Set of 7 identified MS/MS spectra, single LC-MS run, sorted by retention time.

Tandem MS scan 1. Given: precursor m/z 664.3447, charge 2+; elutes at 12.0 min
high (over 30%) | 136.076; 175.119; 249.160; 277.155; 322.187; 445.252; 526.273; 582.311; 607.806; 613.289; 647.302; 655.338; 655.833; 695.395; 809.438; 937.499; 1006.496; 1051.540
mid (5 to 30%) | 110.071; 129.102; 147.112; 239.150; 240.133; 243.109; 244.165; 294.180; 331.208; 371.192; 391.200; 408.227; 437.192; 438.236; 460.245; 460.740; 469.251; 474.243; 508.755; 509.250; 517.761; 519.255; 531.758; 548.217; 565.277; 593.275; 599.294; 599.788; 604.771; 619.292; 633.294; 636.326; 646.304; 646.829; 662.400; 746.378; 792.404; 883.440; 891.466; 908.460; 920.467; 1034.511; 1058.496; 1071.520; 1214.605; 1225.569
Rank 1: LYNQNLHNGVR
Probability: 0.90
Identified fragments:
175.12  y1
331.21  y3
445.25  y4
582.31  y5
695.40  y6
809.44  y7
937.50  y8
469.25  y8²⁺
1051.54  y9
526.27  y9²⁺
1214.61  y10
607.81  y10²⁺
277.16  b2
391.20  b3
519.26  b4
633.29  b5
746.38  b6
883.44  b7
792.40  y7-NH3
920.47  y8-NH3
460.74  y8-NH3²⁺
1034.51  y9-NH3
517.76  y9-NH3²⁺
599.29  y10-NH3²⁺
249.16  a2
655.34  p-H2O²⁺
655.83  p-NH3²⁺
243.11  int. NQ
110.07  immonium H
136.08  immonium Y

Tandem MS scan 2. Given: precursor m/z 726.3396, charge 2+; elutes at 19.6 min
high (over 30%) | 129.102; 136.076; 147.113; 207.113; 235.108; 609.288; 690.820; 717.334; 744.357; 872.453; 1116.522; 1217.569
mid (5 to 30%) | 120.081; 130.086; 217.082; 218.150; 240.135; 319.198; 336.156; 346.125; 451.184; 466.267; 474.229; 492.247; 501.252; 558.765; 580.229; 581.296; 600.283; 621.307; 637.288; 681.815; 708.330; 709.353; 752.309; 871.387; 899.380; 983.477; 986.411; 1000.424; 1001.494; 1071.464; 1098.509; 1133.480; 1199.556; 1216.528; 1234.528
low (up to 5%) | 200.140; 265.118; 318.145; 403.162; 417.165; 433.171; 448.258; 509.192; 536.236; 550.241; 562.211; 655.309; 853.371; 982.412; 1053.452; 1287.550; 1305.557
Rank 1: AYTDEKYDFTAK
Probability: 0.99
Identified fragments:
147.11  y1
218.15  y2
319.20  y3
466.27  y4
581.30  y5
744.36  y6
872.45  y7
1001.49  y8
501.25  y8²⁺
1116.52  y9
558.77  y9²⁺
1217.57  y10
609.29  y10²⁺
690.82  y11²⁺
235.11  b2
336.16  b3
451.18  b4
580.23  b5
871.39  b7
986.41  b8
1133.48  b9
1234.53  b10
1305.56  b11
129.10  y1-H2O
130.09  y1-NH3
200.14  y2-H2O
448.26  y4-H2O
983.48  y8-H2O
492.25  y8-H2O²⁺
1098.51  y9-H2O
1199.56  y10-H2O
600.28  y10-H2O²⁺
681.82  y11-H2O²⁺
318.15  b3-H2O
433.17  b4-H2O
562.21  b5-H2O
853.37  b7-H2O
1216.53  b10-H2O
1287.55  b11-H2O
207.11  a2
717.33  p-H2O²⁺
217.08  int. TD
265.12  int. YT
346.13  int. TDE
509.19  int. YTDE
536.24  int. DEKY
120.08  immonium F
136.08  immonium Y

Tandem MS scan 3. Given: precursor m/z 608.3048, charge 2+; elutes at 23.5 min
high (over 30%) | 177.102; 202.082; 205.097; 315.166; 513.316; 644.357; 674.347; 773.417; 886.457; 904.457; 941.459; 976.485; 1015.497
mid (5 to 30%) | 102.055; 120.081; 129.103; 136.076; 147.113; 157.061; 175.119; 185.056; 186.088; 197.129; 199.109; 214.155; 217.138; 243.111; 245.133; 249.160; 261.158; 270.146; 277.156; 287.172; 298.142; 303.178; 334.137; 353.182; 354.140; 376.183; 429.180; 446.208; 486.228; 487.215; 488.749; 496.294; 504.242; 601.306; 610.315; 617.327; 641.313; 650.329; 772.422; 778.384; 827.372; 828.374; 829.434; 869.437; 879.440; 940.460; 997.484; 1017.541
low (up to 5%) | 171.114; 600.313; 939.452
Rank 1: YIIGESYGGTR
Probability: 0.90
Identified fragments:
175.12  y1
939.45  y9
277.16  b2
940.46  b9
249.16  a2
102.06  immonium E
136.08  immonium Y

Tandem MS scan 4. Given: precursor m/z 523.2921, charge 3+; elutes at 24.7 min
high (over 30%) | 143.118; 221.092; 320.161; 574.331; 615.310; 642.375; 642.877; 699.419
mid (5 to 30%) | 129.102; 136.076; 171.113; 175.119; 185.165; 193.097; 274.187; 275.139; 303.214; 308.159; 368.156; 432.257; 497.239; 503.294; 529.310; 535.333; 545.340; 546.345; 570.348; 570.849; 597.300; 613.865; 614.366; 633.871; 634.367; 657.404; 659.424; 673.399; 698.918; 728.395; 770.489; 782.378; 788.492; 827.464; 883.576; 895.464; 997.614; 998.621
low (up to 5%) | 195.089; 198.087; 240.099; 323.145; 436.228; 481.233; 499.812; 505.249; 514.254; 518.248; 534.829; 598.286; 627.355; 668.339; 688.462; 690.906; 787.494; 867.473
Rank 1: RPEVDANLVAASVAR
Probability: 0.90
Identified fragments:
175.12  y1
432.26  y4
503.29  y5
574.33  y6
673.40  y7
597.30  b5
668.34  b6
782.38  b7
895.46  b8
867.47  a8
Likely interfering peptide: GLIGSAANIIKPEKR, 3+, precursor 522.98. Ions: b2 171.11, y2 303.21, y4 529.31, y5 657.40, y6 770.49, y7 883.58, y8 997.61

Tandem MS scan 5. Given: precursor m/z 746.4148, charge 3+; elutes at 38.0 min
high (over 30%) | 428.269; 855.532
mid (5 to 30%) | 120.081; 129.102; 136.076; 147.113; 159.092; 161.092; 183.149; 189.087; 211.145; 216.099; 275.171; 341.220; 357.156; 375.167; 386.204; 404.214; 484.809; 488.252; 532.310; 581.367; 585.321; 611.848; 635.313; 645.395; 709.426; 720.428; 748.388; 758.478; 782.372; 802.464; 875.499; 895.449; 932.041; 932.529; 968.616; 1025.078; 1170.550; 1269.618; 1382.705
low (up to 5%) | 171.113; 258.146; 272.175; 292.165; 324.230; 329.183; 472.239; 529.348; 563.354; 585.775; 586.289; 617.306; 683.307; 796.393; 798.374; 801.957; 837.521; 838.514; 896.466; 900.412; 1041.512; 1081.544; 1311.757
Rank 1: VAGILTVKGGTGAIVEYFGEGAK
Probability: 0.90
Identified fragments:
147.11  y1
275.17  y3
404.21  y4
900.41  y8
171.11  b2
341.22  b4
129.10  y1-H2O
258.15  y3-NH3
386.20  y4-H2O
120.08  immonium F
136.08  immonium Y

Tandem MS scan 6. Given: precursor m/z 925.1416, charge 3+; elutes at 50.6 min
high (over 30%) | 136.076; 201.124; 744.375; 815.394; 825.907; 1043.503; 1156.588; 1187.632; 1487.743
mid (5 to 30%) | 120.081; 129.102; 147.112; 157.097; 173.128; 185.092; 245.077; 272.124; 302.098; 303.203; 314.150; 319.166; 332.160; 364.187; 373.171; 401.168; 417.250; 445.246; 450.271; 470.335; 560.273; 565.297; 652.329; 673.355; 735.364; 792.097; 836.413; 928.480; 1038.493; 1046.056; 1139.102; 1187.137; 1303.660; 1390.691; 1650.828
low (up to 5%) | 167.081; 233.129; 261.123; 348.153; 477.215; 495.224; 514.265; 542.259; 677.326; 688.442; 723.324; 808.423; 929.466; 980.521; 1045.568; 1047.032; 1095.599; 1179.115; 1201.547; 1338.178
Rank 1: VGDEPSVMDFNHMASLINKFAPIIK
Probability: 0.90
Identified fragments:
147.11  y1
470.34  y4
688.44  y6
1045.57  y18²⁺
1187.14  y21²⁺
157.10  b2
272.12  b3
401.17  b4
1043.50  b19²⁺
129.10  a2
373.17  a4
120.08  immonium F
Likely interfering peptide: SIYPSFIDIYSDFGVK, 2+, precursor 925.97. Ions: b2 201.12, y3 303.20, b3 364.19, y4 450.27, y5 565.30, y6 652.33, b7 808.42, y7 815.39, y8 928.48, y10 1156.59, y11 1303.66, y12 1390.69, y13 1487.74

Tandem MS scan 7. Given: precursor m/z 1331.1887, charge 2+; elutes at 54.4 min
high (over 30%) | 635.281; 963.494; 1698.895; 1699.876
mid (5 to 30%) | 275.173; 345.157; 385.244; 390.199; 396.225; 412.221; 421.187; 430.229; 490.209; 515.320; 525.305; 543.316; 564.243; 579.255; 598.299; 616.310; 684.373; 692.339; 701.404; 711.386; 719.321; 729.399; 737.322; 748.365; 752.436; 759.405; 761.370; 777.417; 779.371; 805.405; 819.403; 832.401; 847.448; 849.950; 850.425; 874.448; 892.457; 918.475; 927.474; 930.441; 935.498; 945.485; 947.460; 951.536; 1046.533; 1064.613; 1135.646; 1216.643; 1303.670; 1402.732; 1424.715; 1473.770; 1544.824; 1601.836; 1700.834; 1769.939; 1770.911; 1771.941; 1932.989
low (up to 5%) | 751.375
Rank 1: LLGTSAWYAPGAAVSGLVQAIAC[+71.0371]DQK
Probability: 0.90
Identified fragments:
275.17  y2
390.20  y3
564.24  y4
635.28  y5
748.37  y6
819.40  y7
947.46  y8
1046.53  y9
1216.64  y11
1303.67  y12
1402.73  y13
1473.77  y14
1544.82  y15
1601.84  y16
1698.90  y17
849.95  y17²⁺
1769.94  y18
1932.99  y19
385.24  b4
543.32  b6
729.40  b7
892.46  b8
963.49  b9
930.44  y8-NH3
525.31  b6-H2O
711.39  b7-H2O
874.45  b8-H2O
945.49  b9-H2O
515.32  a6
701.40  a7
935.50  a9
345.16  int. SAW
396.23  int. PGAAV
421.19  int. AWY

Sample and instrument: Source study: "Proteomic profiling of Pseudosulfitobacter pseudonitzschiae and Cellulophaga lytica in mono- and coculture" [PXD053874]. The study's record names Cellulophaga lytica and Pseudosulfitobacter pseudonitzschiae. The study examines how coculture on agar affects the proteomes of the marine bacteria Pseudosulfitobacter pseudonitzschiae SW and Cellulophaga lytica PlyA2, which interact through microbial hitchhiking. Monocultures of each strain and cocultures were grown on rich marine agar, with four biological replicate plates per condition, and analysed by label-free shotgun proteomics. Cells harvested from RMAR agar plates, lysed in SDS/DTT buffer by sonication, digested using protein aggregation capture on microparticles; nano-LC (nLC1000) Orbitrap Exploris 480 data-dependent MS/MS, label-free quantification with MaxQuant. Sample conditions: material: cells from agar colonies; medium: RMAR agar (1.2% agar). Digest: trypsin. MS/MS on Orbitrap Exploris 480, fragmentation by HCD.